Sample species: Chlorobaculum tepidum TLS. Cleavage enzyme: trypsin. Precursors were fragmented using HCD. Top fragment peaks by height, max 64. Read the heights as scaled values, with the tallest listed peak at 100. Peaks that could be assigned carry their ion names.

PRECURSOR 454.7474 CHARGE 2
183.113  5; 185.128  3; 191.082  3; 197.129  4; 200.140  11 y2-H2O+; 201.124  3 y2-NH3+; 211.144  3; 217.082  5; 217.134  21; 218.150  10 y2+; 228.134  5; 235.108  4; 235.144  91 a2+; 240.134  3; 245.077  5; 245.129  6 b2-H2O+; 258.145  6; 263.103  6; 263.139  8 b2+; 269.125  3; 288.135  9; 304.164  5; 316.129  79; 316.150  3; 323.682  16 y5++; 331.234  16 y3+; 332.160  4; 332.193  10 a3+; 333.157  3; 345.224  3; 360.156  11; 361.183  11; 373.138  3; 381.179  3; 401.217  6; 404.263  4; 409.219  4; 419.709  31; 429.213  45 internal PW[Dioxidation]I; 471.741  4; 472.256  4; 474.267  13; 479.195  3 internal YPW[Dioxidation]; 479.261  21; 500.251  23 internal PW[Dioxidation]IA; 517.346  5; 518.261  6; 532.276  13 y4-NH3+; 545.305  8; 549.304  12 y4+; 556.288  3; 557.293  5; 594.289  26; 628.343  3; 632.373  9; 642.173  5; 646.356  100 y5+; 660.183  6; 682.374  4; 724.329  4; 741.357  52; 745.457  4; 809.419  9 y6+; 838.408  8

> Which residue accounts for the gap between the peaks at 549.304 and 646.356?
Taking the difference yields 97.052, in agreement with proline (P), residue mass 97.053.

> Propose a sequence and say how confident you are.
1. VYPW[Dioxidation]IAK: good, 90%